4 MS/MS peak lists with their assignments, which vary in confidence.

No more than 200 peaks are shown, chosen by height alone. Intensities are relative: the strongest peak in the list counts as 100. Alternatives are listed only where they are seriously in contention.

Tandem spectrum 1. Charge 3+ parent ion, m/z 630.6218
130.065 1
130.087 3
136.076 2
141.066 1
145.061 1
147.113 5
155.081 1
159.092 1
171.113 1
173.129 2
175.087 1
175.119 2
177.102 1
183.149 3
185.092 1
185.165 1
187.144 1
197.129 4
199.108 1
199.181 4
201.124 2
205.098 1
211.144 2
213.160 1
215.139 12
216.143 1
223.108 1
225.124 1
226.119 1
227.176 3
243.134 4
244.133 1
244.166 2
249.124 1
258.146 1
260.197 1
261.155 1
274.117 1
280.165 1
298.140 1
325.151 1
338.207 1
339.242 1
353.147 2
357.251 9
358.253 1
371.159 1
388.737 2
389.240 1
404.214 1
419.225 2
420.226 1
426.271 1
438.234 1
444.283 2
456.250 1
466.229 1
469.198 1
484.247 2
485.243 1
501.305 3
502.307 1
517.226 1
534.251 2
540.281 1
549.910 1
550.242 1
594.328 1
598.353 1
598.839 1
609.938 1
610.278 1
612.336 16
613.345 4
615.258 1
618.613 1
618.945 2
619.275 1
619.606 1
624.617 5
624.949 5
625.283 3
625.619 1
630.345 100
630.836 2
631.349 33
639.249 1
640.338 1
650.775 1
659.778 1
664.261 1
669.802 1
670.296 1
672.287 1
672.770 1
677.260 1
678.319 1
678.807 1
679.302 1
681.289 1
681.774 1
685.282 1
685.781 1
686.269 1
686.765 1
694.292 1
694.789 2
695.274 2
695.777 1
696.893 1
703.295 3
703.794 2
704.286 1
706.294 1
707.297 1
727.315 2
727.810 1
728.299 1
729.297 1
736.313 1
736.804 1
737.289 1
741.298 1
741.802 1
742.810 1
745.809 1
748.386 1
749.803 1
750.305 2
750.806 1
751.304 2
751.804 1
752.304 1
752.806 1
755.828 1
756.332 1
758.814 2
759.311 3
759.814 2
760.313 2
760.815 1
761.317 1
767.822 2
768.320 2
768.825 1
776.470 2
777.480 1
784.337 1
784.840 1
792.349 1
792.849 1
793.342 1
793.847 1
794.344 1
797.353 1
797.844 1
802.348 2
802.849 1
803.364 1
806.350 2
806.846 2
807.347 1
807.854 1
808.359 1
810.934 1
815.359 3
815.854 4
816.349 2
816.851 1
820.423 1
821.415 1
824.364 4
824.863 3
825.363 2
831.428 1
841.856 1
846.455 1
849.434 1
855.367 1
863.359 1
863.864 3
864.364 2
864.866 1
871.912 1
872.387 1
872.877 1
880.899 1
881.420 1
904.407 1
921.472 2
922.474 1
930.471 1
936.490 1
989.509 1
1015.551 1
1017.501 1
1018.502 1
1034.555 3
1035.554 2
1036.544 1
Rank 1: ELLESNFTLVGDDGTNK, carrying a calcium ion in place of two protons (+37.947 Da) at an undetermined site (strong)
Fragment annotation: a2 = 215.139; prec-H2O³⁺ isotope = 624.949; prec-H2O³⁺ = 624.617; y1 = 147.113; y15²⁺ = 824.364; y15-NH3²⁺ = 815.854; b2 = 243.134; y15-H2O²⁺ = 815.359; y15²⁺ isotope = 824.863; y14-NH3²⁺ = 759.311; prec-H2O³⁺ 2nd isotope = 625.283; y1-NH3 = 130.087; y13²⁺ = 703.295; y14-H2O²⁺ = 758.814; y14²⁺ = 767.822; y15-NH3²⁺ isotope = 816.349; y13²⁺ isotope = 703.794; y13-NH3²⁺ = 694.789; y14-NH3²⁺ 2nd isotope = 760.313; y15²⁺ 2nd isotope = 825.363; y14-NH3²⁺ isotope = 759.814; y5 = 534.251; y14²⁺ isotope = 768.320; y4 = 419.225; y13-H2O²⁺ = 694.292; a2 isotope = 216.143; b2-H2O = 225.124; y2 = 261.155; y14-NH3²⁺ 3rd isotope = 760.815; y16-NH3²⁺ = 872.387; y15-NH3²⁺ 2nd isotope = 816.851; y15³⁺ isotope = 550.242; b3-H2O = 338.207; prec-H2O³⁺ 3rd isotope = 625.619; y14²⁺ 2nd isotope = 768.825; y16²⁺ = 880.899; y15³⁺ = 549.910; y4 isotope = 420.226; y12-H2O²⁺ = 650.775; y5-NH3 = 517.226; y12²⁺ = 659.778

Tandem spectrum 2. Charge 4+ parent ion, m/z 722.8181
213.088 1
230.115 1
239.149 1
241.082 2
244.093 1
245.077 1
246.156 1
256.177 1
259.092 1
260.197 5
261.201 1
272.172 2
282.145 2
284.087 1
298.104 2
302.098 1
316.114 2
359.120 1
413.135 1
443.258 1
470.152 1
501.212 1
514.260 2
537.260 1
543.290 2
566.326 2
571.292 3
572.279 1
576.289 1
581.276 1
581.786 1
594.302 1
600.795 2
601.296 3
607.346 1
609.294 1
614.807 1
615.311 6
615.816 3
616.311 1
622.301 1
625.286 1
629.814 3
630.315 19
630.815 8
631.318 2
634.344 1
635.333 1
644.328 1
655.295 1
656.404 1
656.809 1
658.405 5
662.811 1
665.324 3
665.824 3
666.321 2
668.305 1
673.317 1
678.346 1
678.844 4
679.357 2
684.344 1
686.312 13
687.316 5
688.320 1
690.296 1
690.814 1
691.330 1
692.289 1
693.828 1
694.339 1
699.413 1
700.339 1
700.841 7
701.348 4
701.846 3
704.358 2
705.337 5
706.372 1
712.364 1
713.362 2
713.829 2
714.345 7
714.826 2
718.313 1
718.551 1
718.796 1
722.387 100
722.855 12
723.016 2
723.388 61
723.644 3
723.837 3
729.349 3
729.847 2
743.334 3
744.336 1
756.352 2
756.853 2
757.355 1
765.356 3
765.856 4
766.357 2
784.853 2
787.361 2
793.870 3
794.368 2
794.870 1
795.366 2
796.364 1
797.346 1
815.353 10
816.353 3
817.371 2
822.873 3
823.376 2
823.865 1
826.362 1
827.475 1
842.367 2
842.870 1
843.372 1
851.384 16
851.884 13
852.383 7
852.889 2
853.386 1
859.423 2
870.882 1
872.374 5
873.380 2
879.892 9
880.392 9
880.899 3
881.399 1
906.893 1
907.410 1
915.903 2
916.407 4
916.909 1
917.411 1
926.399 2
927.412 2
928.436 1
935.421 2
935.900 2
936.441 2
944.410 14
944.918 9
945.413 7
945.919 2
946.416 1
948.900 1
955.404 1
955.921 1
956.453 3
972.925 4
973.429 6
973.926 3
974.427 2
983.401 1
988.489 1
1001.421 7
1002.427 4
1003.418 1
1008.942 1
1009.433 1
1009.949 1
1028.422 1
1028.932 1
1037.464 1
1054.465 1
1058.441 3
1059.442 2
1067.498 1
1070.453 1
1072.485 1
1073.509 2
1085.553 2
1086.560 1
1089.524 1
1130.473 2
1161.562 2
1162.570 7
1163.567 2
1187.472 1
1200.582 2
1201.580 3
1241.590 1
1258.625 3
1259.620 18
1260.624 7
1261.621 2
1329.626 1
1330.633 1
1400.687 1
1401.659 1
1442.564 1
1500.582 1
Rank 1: VREEGDE(cam)EGEGDEAEDEEQRGPELK (very weak) or VREEGDEE(cam)GEGDEAEDEEQRGPELK (very weak)
Fragment annotation, assuming the first: y15²⁺ = 851.384; y17²⁺ = 944.410; b6 = 686.312; y15²⁺ isotope = 851.884; y17²⁺ isotope = 944.918; y15²⁺ 2nd isotope = 852.383; y17²⁺ 2nd isotope = 945.413; y12²⁺ = 700.841; b8 = 1001.421; a8 = 973.429; y2 = 260.197; b7 = 872.374; b6 isotope = 687.316; y12²⁺ isotope = 701.348; b8 isotope = 1002.427; y16²⁺ isotope = 916.407; y13²⁺ isotope = 765.856; y13²⁺ = 765.356; y11²⁺ = 665.324; b9 = 1058.441; y11²⁺ isotope = 665.824; b5 = 571.292; y14²⁺ = 822.873; y12²⁺ 2nd isotope = 701.846; y10²⁺ isotope = 601.296; b7 isotope = 873.380; y10²⁺ = 600.795; y14²⁺ isotope = 823.376; y16²⁺ = 915.903; y13-H2O²⁺ = 756.352; y9²⁺ = 543.290; b4 = 514.260; y17-H2O²⁺ = 935.421; y13²⁺ 2nd isotope = 766.357; y17²⁺ 3rd isotope = 945.919; y10 = 1200.582; y17-NH3²⁺ = 935.900; y15²⁺ 3rd isotope = 852.889; y9 = 1085.553; y13-H2O²⁺ isotope = 756.853; y11²⁺ 2nd isotope = 666.321; internal-EEG = 316.114; b9 isotope = 1059.442; y15-H2O²⁺ = 842.367; internal-EEG-H2O = 298.104; a8 isotope = 974.427; y16-H2O²⁺ = 906.893; y15-H2O²⁺ isotope = 842.870; y11-NH3²⁺ = 656.809; internal-EGD = 302.098; prec-H2O⁴⁺ = 718.313; internal-GEG = 244.093; y11 = 1329.626; b2 = 256.177; b8-H2O = 983.401; b2-NH3 = 239.149; y13-H2O²⁺ 2nd isotope = 757.355; y11 isotope = 1330.633; y18²⁺ = 1008.942; y16²⁺ 3rd isotope = 917.411; y15-H2O²⁺ 2nd isotope = 843.372; y16²⁺ 2nd isotope = 916.909; b6-H2O = 668.305; y9 isotope = 1086.560; y12 = 1400.687; b10 = 1187.472; internal-EGD-H2O = 284.087; prec-NH3⁴⁺ = 718.551; b6 2nd isotope = 688.320; y7 = 827.475; b8²⁺ = 501.212; y6 = 699.413; y2 isotope = 261.201; internal-GDE(cam) = 359.120; prec-NH3⁴⁺ isotope = 718.796

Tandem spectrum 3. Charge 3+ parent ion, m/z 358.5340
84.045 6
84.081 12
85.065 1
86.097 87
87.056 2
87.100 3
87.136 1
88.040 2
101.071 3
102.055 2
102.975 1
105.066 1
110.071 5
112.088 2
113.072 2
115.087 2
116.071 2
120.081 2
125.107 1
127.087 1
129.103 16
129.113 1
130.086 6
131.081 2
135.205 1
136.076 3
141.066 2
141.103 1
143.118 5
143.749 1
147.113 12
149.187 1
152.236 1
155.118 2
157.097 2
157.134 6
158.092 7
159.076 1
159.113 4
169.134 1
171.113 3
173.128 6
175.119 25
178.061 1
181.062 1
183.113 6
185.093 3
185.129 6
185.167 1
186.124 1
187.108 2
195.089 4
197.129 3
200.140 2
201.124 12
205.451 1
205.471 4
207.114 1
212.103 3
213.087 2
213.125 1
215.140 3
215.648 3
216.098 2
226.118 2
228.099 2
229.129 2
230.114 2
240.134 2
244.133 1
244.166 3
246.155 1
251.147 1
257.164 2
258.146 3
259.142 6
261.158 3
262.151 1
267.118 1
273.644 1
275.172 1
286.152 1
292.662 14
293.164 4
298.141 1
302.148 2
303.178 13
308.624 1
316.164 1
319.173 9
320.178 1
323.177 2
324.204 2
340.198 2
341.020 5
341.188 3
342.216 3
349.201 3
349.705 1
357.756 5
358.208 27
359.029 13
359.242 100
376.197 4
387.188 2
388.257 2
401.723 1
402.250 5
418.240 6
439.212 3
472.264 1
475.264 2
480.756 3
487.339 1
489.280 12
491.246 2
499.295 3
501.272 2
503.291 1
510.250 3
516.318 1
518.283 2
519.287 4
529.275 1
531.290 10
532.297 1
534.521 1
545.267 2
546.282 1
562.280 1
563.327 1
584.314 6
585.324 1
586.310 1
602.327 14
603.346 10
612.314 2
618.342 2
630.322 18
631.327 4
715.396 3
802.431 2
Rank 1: IGTSPVKEDK (strong)
Fragment annotation: L/I immonium = 86.097; y1-H2O = 129.103; K-NH3 immonium = 84.081; y1 = 147.113; E-H2O immonium = 84.045; y1-NH3 = 130.086; a2 = 143.118; y4 = 519.287; y9²⁺ = 480.756; y6 = 715.396; L/I immonium isotope = 87.100; b4-H2O = 341.188; y6-H2O²⁺ = 349.201; a3 = 244.166; b2 = 171.113; D immonium = 88.040; y7 = 802.431; E immonium = 102.055; y5 = 618.342; y4-H2O = 501.272; y2-H2O = 244.133; y7²⁺ = 401.723; y6-H2O²⁺ isotope = 349.705

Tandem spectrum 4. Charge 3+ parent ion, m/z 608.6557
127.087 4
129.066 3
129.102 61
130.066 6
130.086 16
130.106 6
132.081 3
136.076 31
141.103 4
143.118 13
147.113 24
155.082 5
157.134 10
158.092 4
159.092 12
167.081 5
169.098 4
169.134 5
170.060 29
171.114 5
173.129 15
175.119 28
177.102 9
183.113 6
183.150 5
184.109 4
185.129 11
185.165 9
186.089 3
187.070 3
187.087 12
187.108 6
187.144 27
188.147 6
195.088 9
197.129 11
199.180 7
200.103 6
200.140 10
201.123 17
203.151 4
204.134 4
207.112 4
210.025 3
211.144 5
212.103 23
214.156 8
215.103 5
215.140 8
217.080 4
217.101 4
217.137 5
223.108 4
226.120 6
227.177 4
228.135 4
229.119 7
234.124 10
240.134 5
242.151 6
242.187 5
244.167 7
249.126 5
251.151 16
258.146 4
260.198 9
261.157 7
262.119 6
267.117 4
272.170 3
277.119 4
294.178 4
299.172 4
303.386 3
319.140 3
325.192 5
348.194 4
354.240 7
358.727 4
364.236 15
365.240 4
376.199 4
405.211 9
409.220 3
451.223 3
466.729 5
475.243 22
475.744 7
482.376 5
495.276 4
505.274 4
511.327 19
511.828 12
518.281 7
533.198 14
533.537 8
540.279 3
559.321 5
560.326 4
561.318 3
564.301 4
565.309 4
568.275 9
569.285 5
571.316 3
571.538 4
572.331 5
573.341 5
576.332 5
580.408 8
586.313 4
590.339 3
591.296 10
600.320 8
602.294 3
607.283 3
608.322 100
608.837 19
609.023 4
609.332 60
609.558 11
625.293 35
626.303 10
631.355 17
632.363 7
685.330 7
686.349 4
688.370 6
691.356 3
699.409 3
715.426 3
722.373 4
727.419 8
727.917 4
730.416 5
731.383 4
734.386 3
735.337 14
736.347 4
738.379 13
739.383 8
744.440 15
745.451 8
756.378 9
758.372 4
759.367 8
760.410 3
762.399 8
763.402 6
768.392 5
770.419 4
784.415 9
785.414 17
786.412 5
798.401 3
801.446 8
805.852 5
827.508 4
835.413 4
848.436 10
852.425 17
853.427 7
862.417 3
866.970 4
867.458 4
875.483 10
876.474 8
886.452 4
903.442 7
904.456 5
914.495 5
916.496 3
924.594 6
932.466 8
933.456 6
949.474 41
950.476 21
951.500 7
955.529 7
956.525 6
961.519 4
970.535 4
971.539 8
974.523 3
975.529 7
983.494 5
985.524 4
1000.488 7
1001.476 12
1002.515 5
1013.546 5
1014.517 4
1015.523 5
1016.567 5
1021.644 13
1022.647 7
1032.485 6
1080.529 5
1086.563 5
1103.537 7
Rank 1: (cam)-FKGQILMPNIGYGSNK (weak) or FK(cam)GQILMPNIGYGSNK (very weak)
Fragment annotation, assuming the first: y1-H2O = 129.102; y9 = 949.474; y6 = 625.293; Y immonium = 136.076; y1 = 147.113; y9²⁺ = 475.243; y9 isotope = 950.476; b5 = 631.355; y8 = 852.425; y1-NH3 = 130.086; b6 = 744.440; y7 = 738.379; b7 = 875.483; a1 = 177.102; y4 = 405.211; y5 = 568.275; b6-NH3 = 727.419; y9-NH3 = 932.466; y7 isotope = 739.383; y9²⁺ isotope = 475.744; y2 = 261.157; y8 isotope = 853.427; b5 isotope = 632.363; b4 = 518.281; y1-H2O isotope = 130.106; y9-NH3²⁺ = 466.729; y10 = 1080.529; b9 = 1086.563; internal-GQI = 299.172; b2-H2O²⁺ = 158.092; y3 = 348.194; internal-PNIGYG = 602.294

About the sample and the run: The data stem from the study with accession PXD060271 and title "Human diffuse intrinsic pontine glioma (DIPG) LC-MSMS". This one is from Homo sapiens. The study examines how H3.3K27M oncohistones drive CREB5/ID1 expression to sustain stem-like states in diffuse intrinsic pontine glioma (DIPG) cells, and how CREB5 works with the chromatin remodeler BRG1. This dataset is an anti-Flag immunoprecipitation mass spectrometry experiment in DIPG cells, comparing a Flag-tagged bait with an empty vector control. Protease for the digest: trypsin. The instrument in this experiment was Q Exactive HF; ions were fragmented by HCD.